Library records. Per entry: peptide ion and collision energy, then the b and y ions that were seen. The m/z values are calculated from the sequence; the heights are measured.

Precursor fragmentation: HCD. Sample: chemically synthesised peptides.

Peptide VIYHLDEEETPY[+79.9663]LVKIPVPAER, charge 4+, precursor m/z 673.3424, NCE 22
213.16[5%] b2
236.63[6%] y4++
334.69[15%] y6++
391.23[3%] y7++
435.72[2%] b7++
455.28[1%] y8++
472.25[16%] y4
487.93[100%] y12+++
500.24[6%] b8++
521.62[28%] y13+++
564.63[2%] y14+++
564.76[14%] b9++
607.64[3%] y15+++
615.29[22%] b10++
637.30[4%] b15+++
675.00[2%] b16+++
682.87[2%] y11++
731.40[83%] y12++
740.37[2%] b18+++
741.39[2%] b6
781.92[22%] y13++
826.74[21%] y20+++
841.87[2%] b13++
846.44[11%] y14++
864.43[4%] y21+++
870.44[5%] b7
891.41[5%] b14++
910.96[2%] y15++
955.45[3%] b15++
999.48[7%] b8
1011.99[10%] b16++
1128.52[17%] b9
1229.57[20%] b10

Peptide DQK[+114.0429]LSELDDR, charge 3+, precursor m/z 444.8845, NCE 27
175.12[19%] y1
243.62[9%] b3++
244.09[25%] b2
259.63[12%] y4++
290.15[67%] y2
300.16[2%] b4++
343.68[3%] b5++
367.67[4%] y6++
405.17[100%] y3
408.20[6%] b6++
424.21[2%] y7++
486.23[37%] b3
518.26[95%] y4
545.28[22%] y8++
599.31[12%] b4
609.31[1%] y9++
647.30[47%] y5
686.35[4%] b5
734.33[63%] y6
815.39[8%] b6
847.42[8%] y7

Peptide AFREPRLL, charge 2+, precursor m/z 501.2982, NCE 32
132.10[14%] y1
219.11[9%] b2
245.19[6%] y2
375.21[20%] b3
379.21[38%] b6++
392.25[4%] y6++
435.75[6%] b7++
498.34[100%] y4
504.26[59%] b4
627.38[22%] y5

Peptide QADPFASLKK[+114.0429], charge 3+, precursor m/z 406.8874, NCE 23
200.10[9%] b2
251.67[2%] y3++
261.16[7%] y1
295.19[12%] y4++
315.13[9%] b3
330.71[10%] y5++
389.25[12%] y2
404.24[9%] y6++
412.18[22%] b4
452.77[100%] y7++
479.75[2%] b9++
502.33[11%] y3
510.28[17%] y8++
545.80[1%] y9++
559.25[24%] b5
589.37[46%] y4
630.29[7%] b6
660.40[33%] y5
717.32[2%] b7
807.47[7%] y6